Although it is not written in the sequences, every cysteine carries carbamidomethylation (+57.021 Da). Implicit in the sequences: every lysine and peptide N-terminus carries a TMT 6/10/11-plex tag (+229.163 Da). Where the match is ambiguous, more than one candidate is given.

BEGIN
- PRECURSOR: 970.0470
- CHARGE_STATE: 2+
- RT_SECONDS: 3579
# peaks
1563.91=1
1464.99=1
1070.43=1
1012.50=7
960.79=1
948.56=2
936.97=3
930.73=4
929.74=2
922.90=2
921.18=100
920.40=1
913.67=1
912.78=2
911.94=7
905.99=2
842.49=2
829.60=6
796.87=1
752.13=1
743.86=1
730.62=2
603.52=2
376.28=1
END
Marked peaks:
* 603.52 = y3
* 829.60 = y5
* 1563.91 = b9
* 921.18 = prec-H3PO4²⁺
Hits:
1. KEVQS[Phospho]PEQVK	probable
Calculated monoisotopic mass: 1938.0796 Da; Precursor mass error: -0.1 ppm; Intensity explained: 71%; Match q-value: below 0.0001; Measured neutral mass: 1938.079 Da; Order not shown by the fragments: K1-S5, P6-E7, Q8-V9

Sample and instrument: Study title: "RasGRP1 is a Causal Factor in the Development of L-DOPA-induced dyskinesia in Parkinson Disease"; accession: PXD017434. This one is from Mus musculus. The sample: material: striatum; treatment: L-DOPA; extract: phosphopeptide enrichment (Fe-NTA). Proteolytic enzyme: trypsin. Measured on Orbitrap Fusion (CID). Expect fragment mass errors of up to 0.5 m/z.